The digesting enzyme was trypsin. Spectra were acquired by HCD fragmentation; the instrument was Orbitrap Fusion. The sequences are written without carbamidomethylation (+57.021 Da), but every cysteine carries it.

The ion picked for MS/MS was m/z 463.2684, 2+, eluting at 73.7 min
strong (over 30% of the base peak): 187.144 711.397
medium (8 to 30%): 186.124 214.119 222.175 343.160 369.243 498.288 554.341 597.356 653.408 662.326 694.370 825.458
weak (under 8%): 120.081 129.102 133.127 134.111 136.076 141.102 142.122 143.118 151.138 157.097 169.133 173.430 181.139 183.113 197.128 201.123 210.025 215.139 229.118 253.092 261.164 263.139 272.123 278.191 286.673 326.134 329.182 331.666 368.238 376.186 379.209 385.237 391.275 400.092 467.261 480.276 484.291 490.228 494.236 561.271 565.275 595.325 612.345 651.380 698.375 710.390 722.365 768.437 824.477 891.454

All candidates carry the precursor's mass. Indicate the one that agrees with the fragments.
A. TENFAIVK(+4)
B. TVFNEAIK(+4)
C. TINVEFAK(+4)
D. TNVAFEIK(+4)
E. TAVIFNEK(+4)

C: TINVEFAK(+4). Tally of matched b and y ions: 2 for A, 4 for B, 9 for C, 3 for D and 3 for E.

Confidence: 0.99
Fragment assignments: y1 151.138, y2 222.175, y3 369.243, y4 498.288, y5 597.356, y6 711.397, y7 824.477, b2 215.139, b3 329.182, y1-18 133.127, y1-17 134.111, y4-18 480.276, y6-17 694.370, b2-18 197.128, a2 187.144, int. NV-28 186.124, int. VE-28 201.123, int. NV 214.119, int. VE 229.118, int. NVE 343.160, int. VEF 376.186, int. NVEF 490.228, F immonium 120.081